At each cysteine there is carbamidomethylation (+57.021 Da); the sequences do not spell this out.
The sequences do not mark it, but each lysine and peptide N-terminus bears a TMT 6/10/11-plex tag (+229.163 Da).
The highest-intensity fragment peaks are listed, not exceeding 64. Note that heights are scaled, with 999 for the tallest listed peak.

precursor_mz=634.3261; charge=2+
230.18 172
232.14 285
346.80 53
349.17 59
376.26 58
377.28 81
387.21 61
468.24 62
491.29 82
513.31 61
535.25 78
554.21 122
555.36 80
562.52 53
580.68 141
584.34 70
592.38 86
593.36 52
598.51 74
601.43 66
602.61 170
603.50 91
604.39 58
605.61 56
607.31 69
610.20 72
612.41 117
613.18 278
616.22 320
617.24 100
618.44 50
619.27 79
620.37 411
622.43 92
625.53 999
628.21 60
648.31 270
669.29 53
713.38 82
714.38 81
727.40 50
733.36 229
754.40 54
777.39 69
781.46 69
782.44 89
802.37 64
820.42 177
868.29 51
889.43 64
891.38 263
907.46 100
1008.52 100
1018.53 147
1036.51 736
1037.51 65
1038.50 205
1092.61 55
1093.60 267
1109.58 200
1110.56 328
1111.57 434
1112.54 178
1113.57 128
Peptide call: FNELSSEGR
Reliability: 99%
Elemental formula: C51[13C]4H87N14[15N]O19 | Calculated mass: 1266.6407 Da | Mass error: -2.4 ppm | Intensity explained: 49% | Taxon: Rattus norvegicus | Peptide ends: one end was not made by the enzyme | Order not fixed by the main ion series: none
What each peak is: {"precursor-H2O++": 625.53, "b7": 1036.51, "b3": 620.37, "y2": 232.14, "y6": 648.31, "b8": 1093.60, "y8": 891.38, "b4": 733.36, "b5": 820.42, "b7-H2O": 1018.53, "b6": 907.46, "a7": 1008.52, "a3": 592.38, "b2": 491.29, "b1": 377.28, "y5": 535.25, "y7": 777.39, "b7 iso1": 1037.51, "b5-H2O": 802.37, "b6-H2O": 889.43, "a1": 349.17}

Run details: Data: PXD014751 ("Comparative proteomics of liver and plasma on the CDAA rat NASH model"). Source species: Rattus norvegicus. Recorded for this sample: strain: Han Wistar (RjHan:WI); time: 12 weeks on diet; diet: CDAA and CSAA animals mixed in one TMT plex. Proteolysis was carried out with trypsin. Measured on Orbitrap Fusion Lumos (CID). MS2 resolution: low (0.5 m/z tolerance).